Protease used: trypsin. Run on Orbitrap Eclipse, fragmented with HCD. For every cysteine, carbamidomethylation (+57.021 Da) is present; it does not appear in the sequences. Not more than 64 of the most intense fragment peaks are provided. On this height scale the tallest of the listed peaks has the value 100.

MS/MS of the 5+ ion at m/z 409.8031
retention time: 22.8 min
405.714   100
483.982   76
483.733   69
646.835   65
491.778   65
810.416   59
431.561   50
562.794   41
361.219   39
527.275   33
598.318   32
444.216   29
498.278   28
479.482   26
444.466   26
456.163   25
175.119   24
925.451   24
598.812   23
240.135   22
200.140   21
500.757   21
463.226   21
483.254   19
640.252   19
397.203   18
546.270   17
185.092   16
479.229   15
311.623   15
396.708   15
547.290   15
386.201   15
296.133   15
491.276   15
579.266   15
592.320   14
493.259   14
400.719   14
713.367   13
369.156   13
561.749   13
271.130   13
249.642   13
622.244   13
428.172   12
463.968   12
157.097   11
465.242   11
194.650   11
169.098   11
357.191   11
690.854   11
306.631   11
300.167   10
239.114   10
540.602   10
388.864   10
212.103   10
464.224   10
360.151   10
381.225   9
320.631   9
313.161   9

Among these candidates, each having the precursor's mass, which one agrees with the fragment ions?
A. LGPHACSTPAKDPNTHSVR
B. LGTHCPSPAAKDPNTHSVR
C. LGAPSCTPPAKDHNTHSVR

The answer is B, LGTHCPSPAAKDPNTHSVR. A count of matched b and y ions gives 13 for A, 17 for B and 9 for C.

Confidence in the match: firm
Fragment matches: 157.097 -> internal PS-28, 169.098 -> internal PA, 175.119 -> y_1, 185.092 -> internal PS, 200.140 -> internal AK, 212.103 -> internal PN, 239.114 -> internal TH, 240.135 -> internal PAA, 249.642 -> y_4(2+), 296.133 -> internal GTH, 300.167 -> y_5(2+), 357.191 -> y_6(2+), 361.219 -> y_3, 386.201 -> internal AAKD, 396.708 -> y_7-18(2+), 397.203 -> y_7-17(2+), 405.714 -> y_7(2+), 431.561 -> y_12(3+), 456.163 -> internal GTHC, 463.226 -> y_8(2+), 483.254 -> internal PAAKD, 498.278 -> y_4, 527.275 -> y_9(2+), 546.270 -> y_15(3+), 562.794 -> y_10(2+), 598.318 -> y_11(2+), 646.835 -> y_12(2+), 713.367 -> y_6, 810.416 -> y_7, 925.451 -> y_8